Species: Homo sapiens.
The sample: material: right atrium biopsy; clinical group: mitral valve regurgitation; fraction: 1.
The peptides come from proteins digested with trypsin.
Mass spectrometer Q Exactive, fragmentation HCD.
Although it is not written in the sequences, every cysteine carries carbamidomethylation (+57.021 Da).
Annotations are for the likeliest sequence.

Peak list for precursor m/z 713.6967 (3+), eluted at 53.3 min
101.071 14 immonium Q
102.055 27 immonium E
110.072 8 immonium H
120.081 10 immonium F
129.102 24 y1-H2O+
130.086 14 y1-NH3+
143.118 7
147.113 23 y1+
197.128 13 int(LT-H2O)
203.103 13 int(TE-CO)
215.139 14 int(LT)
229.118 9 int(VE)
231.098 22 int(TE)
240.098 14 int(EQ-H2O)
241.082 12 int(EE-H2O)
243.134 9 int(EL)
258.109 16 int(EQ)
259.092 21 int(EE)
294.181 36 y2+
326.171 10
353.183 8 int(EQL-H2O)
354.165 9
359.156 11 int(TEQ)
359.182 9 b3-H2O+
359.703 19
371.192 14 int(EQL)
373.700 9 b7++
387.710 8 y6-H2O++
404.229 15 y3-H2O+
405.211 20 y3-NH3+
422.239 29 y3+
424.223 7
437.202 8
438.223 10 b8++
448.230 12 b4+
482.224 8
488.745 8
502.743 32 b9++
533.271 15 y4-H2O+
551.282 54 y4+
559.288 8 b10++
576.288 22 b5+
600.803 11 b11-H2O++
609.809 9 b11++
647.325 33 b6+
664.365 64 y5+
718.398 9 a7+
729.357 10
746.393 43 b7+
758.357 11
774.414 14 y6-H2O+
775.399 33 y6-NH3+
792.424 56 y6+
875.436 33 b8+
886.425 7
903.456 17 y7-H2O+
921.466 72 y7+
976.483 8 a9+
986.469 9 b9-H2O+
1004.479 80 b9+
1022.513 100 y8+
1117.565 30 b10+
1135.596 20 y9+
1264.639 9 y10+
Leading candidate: (pyro)-QKHAQAVEELTEQLEQFK
Est. probability: 99%
Also possible: n/a
PTMs: cyclisation to pyroglutamate on the N-terminus
Bond coverage: 14 of 17
Organism: Homo sapiens
Order not shown by the fragments: Q1-A4